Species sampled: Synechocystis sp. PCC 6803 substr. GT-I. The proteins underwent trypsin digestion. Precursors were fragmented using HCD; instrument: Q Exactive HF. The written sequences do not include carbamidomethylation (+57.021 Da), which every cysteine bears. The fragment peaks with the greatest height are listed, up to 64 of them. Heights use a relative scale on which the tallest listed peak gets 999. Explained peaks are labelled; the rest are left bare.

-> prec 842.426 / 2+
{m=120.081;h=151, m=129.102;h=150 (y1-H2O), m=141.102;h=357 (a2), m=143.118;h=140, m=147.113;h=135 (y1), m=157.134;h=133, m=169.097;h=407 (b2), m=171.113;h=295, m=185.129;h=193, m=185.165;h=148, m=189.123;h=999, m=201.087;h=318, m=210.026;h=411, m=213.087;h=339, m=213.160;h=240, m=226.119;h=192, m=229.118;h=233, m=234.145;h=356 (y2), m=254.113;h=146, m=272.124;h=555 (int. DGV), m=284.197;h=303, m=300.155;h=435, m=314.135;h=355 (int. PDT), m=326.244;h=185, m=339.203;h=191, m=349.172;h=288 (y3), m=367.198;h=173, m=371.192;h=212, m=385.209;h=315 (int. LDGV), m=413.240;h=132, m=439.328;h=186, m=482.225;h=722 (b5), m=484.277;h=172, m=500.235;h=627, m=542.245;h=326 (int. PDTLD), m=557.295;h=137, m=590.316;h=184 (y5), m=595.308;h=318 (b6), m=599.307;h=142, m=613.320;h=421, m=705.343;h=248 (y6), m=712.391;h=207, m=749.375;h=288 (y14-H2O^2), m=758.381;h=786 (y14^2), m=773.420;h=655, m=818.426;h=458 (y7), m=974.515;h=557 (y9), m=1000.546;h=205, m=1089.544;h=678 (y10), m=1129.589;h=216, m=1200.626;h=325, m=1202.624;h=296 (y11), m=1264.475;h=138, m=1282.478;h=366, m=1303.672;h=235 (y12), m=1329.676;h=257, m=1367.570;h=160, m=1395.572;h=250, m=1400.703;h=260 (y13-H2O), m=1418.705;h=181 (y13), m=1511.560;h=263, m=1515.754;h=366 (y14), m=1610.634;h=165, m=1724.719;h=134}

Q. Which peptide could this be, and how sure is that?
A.
- PAPDTLDGVLDQIDSK, probability 99%